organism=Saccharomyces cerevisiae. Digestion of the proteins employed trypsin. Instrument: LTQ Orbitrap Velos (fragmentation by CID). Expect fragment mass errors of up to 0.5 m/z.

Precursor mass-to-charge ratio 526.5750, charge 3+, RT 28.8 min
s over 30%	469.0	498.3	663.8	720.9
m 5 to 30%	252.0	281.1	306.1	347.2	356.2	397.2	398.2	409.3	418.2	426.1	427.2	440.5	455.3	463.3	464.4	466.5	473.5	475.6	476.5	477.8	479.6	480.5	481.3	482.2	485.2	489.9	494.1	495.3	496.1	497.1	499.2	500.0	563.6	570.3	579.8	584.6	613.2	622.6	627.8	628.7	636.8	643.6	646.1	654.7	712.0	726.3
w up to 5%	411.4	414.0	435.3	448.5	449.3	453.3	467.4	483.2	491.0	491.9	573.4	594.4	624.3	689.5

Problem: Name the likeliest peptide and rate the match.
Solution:
1. HNTVGDRESFEMR (99%)

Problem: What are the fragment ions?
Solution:
- b2, 252.0
- y2, 306.1
- b8++, 455.3
- b12+++ or y7-H2O++, 469.0
- y7++, 477.8
- a5 or y12+++, 481.3
- b9-H2O++, 489.9
- b6, 624.3
- b11++, 636.8
- y11++, 663.8
- y12-H2O++, 712.0
- y12++, 720.9